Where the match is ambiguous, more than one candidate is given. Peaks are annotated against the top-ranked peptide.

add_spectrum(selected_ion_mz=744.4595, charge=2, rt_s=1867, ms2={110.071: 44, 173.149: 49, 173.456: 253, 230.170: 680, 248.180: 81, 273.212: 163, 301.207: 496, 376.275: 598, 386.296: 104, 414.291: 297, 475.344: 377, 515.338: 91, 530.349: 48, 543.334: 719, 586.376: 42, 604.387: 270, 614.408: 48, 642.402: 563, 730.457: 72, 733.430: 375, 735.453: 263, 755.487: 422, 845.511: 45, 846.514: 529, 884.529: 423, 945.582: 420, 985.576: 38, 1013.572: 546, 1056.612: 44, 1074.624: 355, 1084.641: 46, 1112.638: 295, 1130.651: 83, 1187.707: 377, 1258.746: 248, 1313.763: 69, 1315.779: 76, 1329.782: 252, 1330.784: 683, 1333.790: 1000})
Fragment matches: 376.275 [y1], 475.344 [y2], 604.387 [y3], 733.430 [y4], 846.514 [y5], 945.582 [y6], 1074.624 [y7], 1187.707 [y8], 301.207 [b1], 414.291 [b2], 543.334 [b3], 642.402 [b4], 755.487 [b5], 884.529 [b6], 1013.572 [b7], 1112.638 [b8], 586.376 [y3-H2O], 1056.612 [y7-H2O], 273.212 [a1], 386.296 [a2], 515.338 [a3], 614.408 [a4], 985.576 [a7], 1084.641 [a8], 735.453 [parent-H2O^2], 230.170 [tag ion]
Match: [+229.1629]-ALEVLEEVK[+229.1629]
Estimated probability: 0.99
Elemental formula: C62[13C]8H120N12[15N]2O20; Matched intensity: 74%; Source protein: T-complex protein 1 subunit zeta-2 (CCT6B, Q92526); Position in protein: 130-138; Precursor neutral mass: 1486.904 Da; Residues the ladder does not order: none

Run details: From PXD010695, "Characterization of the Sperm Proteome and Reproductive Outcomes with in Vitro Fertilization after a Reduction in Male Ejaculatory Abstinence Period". Derived from Homo sapiens. Experimental condition: material: sperm from semen; clinical group: normal. The proteins were cleaved with trypsin. These are HCD spectra acquired on Orbitrap Fusion.